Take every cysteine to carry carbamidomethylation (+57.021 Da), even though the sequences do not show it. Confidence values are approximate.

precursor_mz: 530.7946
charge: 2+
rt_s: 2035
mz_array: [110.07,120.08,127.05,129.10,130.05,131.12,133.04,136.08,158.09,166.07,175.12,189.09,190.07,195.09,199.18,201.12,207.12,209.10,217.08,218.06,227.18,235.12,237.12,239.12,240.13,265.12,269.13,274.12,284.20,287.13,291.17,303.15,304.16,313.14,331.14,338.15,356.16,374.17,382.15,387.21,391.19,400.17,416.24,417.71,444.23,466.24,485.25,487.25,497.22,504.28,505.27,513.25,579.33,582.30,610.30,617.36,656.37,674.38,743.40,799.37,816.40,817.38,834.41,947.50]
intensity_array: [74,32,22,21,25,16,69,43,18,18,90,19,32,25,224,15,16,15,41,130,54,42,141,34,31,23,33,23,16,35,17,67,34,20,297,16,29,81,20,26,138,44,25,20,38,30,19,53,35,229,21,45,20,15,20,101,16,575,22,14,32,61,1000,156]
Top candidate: LLCGLLSER
Certainty: 99%
Mods: only the fixed ones; Molecular formula: C45H81N13O14S; Matched intensity: 77%; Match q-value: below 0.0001; From protein: Macrophage migration inhibitory factor (MIF, G1U1Q8); Taxon: Oryctolagus cuniculus; Residues whose order the peaks leave open: none
Marked peaks: y1 +R (175.12) | y2 +E (304.16) | y3 +S (391.19) | y4 +L (504.28) | y5 +L (617.36) | y6 +G (674.38) | y7 +C (834.41) | y7^2 (417.71) | y8 +L (947.50) | b2 +LL (227.18) | b3 +C (387.21) | b4 +G (444.23) | y1-NH3 (158.09) | y2-NH3 (287.13) | y3-NH3 (374.17) | y4-NH3 (487.25) | y6-H2O (656.37) | y7-H2O (816.40) | y7-NH3 (817.38) | a2 (199.18) | SE-CO internal (189.09) | CG-CO internal (190.07) | LS internal (201.12) | SE internal (217.08) | CG internal (218.06) | LC internal (274.12) | GLL internal (284.20) | LCG internal (331.14) | Imm-C(cam) (133.04)

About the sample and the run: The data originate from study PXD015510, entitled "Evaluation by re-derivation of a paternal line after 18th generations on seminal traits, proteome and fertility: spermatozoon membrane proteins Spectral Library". The origin of the sample is Oryctolagus cuniculus cuniculus. Conditions of this sample: strain: paternal line R; material: spermatozoa. Proteins were cut into peptides with trypsin. Instrument used: TripleTOF 5600.